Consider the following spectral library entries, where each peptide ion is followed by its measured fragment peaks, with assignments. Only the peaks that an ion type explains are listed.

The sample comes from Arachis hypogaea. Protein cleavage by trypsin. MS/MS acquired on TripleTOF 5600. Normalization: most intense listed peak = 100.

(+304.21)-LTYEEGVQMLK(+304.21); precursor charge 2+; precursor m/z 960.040
(390.299 9) <a1>
(418.291 100) <b1>
(451.319 70) <y1>
(501.334 18) <b2-H2O>
(519.342 26) <b2>
(564.410 17) <y2>
(654.418 18) <a3>
(664.408 13) <b3-H2O>
(682.410 21) <b3>
(695.436 17) <y3>
(811.446 15) <b4>
(823.503 23) <y4>
(912.498 10) <a5>
(940.500 19) <b5>
(951.018 17) <parent-H2O(2+)>
(979.575 13) <y6>
(1096.585 20) <b7>
(1108.640 10) <y7>
(1224.627 10) <b8>
(1237.677 11) <y8>
(1355.678 14) <b9>
(1400.756 14) <y9>
(1468.793 25) <b10>
Match probability: 99%